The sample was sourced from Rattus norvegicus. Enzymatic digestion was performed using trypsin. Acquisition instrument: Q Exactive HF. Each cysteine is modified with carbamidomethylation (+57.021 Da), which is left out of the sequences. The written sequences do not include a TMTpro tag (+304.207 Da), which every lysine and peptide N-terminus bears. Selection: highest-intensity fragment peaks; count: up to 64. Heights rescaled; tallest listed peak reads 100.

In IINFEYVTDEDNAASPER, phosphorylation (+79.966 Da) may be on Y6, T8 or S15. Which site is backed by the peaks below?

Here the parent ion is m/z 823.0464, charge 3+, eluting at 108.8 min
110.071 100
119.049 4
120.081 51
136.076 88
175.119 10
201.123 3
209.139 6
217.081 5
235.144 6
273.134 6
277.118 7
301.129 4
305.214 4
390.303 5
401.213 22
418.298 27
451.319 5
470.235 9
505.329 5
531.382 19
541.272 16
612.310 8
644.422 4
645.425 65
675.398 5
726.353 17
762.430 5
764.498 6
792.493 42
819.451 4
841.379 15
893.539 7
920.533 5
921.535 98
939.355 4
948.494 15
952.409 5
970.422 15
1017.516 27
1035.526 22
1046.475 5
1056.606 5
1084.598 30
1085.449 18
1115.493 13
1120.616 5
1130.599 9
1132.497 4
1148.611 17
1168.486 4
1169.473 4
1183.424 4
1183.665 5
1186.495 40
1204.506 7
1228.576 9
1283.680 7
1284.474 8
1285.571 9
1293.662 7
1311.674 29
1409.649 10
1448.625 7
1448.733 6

Site assignment: S15 (IINFEYVTDEDNAAS(ph)PER). Localization to S15 is in line with y(8) at 939.355 and y(10) at 1183.424; localization to T8 is not. With the modification on S15 there is a fit to b(6) at 1084.598, b(7) at 1183.665 and y(11) at 1284.474; with it on Y6 there is not.

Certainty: secure
What each peak is:
  175.119 y(1)
  401.213 y(3)
  939.355 y(8)
  1183.424 y(10)
  1284.474 y(11)
  418.298 b(1)
  531.382 b(2)
  645.425 b(3)
  792.493 b(4)
  921.535 b(5)
  1084.598 b(6)
  1183.665 b(7)
  470.235 y(4)-H3PO4
  541.272 y(5)-H3PO4
  612.310 y(6)-H3PO4
  726.353 y(7)-H3PO4
  841.379 y(8)-H3PO4
  970.422 y(9)-H3PO4
  1085.449 y(10)-H3PO4
  1186.495 y(11)-H3PO4
  1285.571 y(12)-H3PO4
  1448.625 y(13)-H3PO4
  390.303 a(1)
  764.498 a(4)
  893.539 a(5)
  1056.606 a(6)
  201.123 VT internal
  217.081 TD internal
  277.118 FE internal
  120.081 immonium F
  136.076 immonium Y
  305.214 whole tag